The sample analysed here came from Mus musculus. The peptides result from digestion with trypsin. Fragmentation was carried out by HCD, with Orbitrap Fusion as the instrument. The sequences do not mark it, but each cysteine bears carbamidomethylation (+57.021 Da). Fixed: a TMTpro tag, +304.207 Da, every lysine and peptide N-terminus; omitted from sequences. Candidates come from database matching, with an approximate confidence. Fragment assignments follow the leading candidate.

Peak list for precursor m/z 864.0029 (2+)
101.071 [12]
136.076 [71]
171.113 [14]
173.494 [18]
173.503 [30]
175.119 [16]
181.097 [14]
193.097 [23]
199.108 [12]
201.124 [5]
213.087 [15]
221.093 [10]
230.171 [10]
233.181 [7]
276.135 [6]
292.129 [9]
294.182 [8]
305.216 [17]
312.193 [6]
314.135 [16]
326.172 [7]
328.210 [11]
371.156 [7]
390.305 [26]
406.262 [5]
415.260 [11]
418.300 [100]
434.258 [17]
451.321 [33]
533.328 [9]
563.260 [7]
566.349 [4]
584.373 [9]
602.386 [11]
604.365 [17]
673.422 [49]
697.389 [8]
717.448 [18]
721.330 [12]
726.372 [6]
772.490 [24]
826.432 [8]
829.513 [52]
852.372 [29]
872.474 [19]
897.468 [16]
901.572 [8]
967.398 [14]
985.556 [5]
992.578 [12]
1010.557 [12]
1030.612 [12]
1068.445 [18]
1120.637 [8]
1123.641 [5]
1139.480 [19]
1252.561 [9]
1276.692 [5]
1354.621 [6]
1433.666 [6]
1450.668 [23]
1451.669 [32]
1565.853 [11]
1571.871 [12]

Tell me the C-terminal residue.
Lysine, symbol K.

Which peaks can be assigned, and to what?
tag ion (305.22), a1 (406.26), b1 (434.26), y1 (451.32), b2 (533.33), y2 (566.35), b3 (604.37), y3 (697.39), b4 (717.45), y4 (826.43), y5 (897.47), b6 (901.57), y6 (1010.56), b7 (1030.61), y7 (1123.64), b9 (1276.69)

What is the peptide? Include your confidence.
EVALLAEMDK
ID confidence: 99%

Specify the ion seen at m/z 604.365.
That's b3 at m/z 604.365, in other words the first 3 residues (EVA), charge 1+.

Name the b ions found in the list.
b1, b2, b3, b4, b6, b7 and b9.

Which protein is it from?
Spermatogenesis-associated serine-rich protein 2 (Spats2, Q8K1N4), residues 285 to 294.

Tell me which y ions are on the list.
y1, y2, y3, y4, y5, y6 and y7.